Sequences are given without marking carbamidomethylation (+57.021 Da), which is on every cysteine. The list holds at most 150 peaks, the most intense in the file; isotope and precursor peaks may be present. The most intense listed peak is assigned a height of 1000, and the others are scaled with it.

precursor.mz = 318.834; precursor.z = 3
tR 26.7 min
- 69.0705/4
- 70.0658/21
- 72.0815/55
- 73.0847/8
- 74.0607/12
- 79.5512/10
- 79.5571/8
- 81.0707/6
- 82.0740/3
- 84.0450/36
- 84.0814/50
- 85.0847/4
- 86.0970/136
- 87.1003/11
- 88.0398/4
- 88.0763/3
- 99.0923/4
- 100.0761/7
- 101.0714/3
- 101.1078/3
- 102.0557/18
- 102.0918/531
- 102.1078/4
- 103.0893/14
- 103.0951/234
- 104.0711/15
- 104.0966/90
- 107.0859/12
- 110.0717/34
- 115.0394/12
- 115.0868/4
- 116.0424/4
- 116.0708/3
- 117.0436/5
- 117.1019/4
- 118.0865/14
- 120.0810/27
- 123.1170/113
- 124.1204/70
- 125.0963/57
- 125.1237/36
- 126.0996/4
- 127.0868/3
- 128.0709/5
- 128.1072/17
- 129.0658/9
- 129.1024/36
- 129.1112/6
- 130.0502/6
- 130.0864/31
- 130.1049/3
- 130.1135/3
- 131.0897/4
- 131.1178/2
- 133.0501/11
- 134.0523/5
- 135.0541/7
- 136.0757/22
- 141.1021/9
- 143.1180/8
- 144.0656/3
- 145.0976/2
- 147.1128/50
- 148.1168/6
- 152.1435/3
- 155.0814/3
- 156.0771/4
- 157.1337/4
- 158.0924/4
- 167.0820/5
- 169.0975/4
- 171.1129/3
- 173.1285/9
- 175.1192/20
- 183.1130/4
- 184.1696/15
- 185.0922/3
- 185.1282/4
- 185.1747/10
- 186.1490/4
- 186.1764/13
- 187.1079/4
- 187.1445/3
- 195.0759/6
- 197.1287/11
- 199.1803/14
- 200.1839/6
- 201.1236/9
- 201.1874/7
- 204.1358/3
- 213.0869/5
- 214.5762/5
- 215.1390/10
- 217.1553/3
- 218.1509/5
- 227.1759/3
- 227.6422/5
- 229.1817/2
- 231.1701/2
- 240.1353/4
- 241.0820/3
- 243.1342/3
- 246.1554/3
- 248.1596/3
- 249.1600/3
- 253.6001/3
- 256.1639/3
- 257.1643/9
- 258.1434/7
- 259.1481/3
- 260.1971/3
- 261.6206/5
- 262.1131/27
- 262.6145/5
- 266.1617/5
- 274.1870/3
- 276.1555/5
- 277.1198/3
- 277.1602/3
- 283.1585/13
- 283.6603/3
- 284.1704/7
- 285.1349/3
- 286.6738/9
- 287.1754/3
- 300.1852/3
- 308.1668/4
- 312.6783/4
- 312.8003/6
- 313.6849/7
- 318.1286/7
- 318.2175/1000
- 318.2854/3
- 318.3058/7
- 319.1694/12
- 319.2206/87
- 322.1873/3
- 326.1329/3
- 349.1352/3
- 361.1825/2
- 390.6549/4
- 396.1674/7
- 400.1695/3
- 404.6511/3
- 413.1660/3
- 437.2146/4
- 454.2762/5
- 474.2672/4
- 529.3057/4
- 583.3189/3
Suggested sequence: EEIEGLHK (50%)
Neutral mass: 953.480 Da
Assigned peaks: 147.1128 [y1 +K], 74.0607 [y1++], 284.1704 [y2 +H], 454.2762 [y4 +GL], 227.6422 [y4++], 583.3189 [y5 +E], 129.1024 [y1-H2O], 130.0864 [y1-NH3], 266.1617 [y2-H2O], 283.1585 [y5-H2O++], 241.0820 [b2-H2O], 102.0557 [a1], 84.0450 [Imm-E-H2O], 84.0814 [Imm-K-NH3], 86.0970 [Imm-L/I], 101.1078 [Imm-K], 110.0717 [Imm-H], 85.0847 [Imm-K-NH3 13C], 87.1003 [Imm-L/I 13C], 131.0897 [y1-NH3 13C], 148.1168 [y1 13C], 283.6603 [y5-H2O++ 13C]

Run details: Species in the dataset: Caenorhabditis elegans and Homo sapiens. Proteolytic enzyme: trypsin. Instrument: Q Exactive HF (fragmentation by HCD).